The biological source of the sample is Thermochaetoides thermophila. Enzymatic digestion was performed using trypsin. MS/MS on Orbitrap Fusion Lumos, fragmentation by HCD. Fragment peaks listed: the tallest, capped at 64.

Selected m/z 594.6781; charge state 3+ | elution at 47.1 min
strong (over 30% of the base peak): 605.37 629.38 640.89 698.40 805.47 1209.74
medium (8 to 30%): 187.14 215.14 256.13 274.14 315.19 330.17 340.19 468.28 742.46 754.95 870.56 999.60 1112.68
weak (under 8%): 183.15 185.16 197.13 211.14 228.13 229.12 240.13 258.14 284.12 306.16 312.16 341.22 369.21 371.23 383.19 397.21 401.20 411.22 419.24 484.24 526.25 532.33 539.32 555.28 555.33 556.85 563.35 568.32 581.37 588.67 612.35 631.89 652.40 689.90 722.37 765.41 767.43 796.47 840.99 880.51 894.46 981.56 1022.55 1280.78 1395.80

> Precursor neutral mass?
Result 1781.012 Da; calc: (m/z − 1.00728) × 3.

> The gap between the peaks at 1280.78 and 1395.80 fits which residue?
The gap equals 115.02 and corresponds to aspartate (D), which has a residue mass of 115.03.

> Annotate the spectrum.
629.38 (y(5)), 805.47 (y(14)²⁺), 605.37 (y(10)²⁺), 698.40 (y(12)²⁺), 640.89 (y(11)²⁺), 1209.74 (y(10)), 754.95 (y(13)²⁺), 187.14 (internal TL-CO), 742.46 (y(6)), 870.56 (y(7)), 999.60 (y(8)), 330.17 (internal TLD), 274.14 (b(3)), 468.28 (internal PLEK), 215.14 (internal TL), 1112.68 (y(9)), 315.19 (y(5)²⁺), 340.19 (internal PLE), 256.13 (b(3)-H2O), 240.13 (internal EK-H2O), 840.99 (y(15)²⁺), 894.46 (b(9)-H2O), 1395.80 (y(12)), 183.15 (internal PL-CO), 211.14 (internal PL), 588.67 (parent-H2O³⁺), 229.12 (internal LD), 555.28 (b(6)-H2O), 401.20 (internal ATLD), 581.37 (internal PLEKI), 369.21 (b(4)-H2O), 419.24 (y(3)), 532.33 (y(4)), 689.90 (y(12)-NH3²⁺), 411.22 (internal APLE), 197.13 (internal TL-H2O), 306.16 (y(2)), 284.12 (internal DAP), 765.41 (b(8)-H2O), 796.47 (y(14)-H2O²⁺), 1280.78 (y(11)), 568.32 (b(11)-H2O²⁺), 258.14 (internal EK), 612.35 (y(5)-NH3), 484.24 (b(5)-H2O), 556.85 (y(9)²⁺), 631.89 (y(11)-H2O²⁺), 1022.55 (b(10)-H2O), 371.23 (internal LEK), 312.16 (internal TLD-H2O), 397.21 (internal LDAP)

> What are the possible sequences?
TATLDAPLEKIPLLMR
P(correct): 0.99
Alternative assignments: none

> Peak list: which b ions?
b3.